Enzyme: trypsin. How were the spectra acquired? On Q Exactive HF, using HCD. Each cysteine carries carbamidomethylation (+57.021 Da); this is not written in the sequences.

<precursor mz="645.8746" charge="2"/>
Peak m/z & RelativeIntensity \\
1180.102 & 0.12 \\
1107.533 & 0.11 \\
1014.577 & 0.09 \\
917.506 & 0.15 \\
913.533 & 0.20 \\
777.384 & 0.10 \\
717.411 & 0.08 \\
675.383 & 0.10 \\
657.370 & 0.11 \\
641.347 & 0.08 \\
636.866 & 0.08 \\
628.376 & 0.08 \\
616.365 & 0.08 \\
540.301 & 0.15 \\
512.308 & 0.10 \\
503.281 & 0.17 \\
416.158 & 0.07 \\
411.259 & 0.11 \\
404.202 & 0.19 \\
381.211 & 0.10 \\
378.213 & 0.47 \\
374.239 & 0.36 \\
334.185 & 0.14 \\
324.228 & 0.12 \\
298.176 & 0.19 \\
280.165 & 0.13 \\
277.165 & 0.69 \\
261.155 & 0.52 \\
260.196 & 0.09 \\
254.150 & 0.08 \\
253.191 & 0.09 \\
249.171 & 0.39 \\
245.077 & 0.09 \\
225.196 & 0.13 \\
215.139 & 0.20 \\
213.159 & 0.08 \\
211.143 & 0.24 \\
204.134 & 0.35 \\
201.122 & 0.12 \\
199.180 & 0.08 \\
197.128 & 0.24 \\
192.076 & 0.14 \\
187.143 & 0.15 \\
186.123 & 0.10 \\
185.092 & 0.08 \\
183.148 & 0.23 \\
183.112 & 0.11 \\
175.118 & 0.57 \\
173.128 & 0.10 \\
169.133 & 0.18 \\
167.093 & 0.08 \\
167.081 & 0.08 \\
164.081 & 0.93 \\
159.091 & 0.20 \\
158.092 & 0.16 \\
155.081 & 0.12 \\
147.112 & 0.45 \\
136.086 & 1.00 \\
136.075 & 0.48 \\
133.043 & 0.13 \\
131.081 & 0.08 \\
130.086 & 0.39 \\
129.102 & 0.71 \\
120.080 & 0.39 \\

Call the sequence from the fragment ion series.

The precursor sits at m/z 645.8746 with charge 2+, so the neutral mass is 1289.735 Da.

From a start of water plus a proton (19.018), the y ions read from the C-terminal end:
y1 147.112: +128.094 = K
y2 204.134: +57.022 = G
y3 261.155: +57.021 = G
y4 374.239: +113.084 = L/I
y5 503.281: +129.042 = E
y6 616.365: +113.084 = L/I
y7 717.411: +101.046 = T
y9 913.533: +196.122 = a gap (could be P + V, in either order)
y10 1014.577: +101.044 = T
Subtracting the last y ion from MH+: 276.16 = a gap (could be L/I + Y, in either order)

b ladder, starting at 1.007 for a proton, read from the N-terminus:
b1 164.081: +163.074 = perhaps Y
b2 277.165: +113.084 = L/I
b3 378.213: +101.048 = T
b? 675.383: +297.170 = an unassigned stretch
b? 917.506: +242.123 = a gap (could be E + L/I, or K + N, in either order)

The steps fix [163.074 Da]LT[196.122 Da]TLELGGK, where a mass stands for residues that they leave open. I and L are not distinguished.

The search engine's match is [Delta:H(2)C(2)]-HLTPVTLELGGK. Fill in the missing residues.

163.074 Da is [Delta:H(2)C(2)]-H, whose residues add up to 163.075.
196.122 Da is PV, whose residues add up to 196.121.
The whole peptide comes to 1289.734 Da, against 1289.735 measured.

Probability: 90%
Ions assigned: 129.102 is y1-H2O, 130.086 is y1-NH3, 136.086 is a1, 147.112 is y1, 164.081 is b1, 169.133 is internal-PV-CO, 173.128 is internal-VT-CO, 183.112 is internal-VT-H2O, 186.123 is y2-H2O, 187.143 is internal-LT-CO, 197.128 is internal-PV, 201.122 is internal-VT, 204.134 is y2, 215.139 is internal-LT, 249.171 is a2, 261.155 is y3, 277.165 is b2, 280.165 is internal-TPV-H2O, 298.176 is internal-TPV, 374.239 is y4, 378.213 is b3, 411.259 is internal-LTPV, 503.281 is y5, 540.301 is internal-PVTLE, 616.365 is y6, 636.866 is parent-H2O^2, 657.370 is b6-H2O, 675.383 is b6, 717.411 is y7, 913.533 is y9, 917.506 is b8, 1014.577 is y10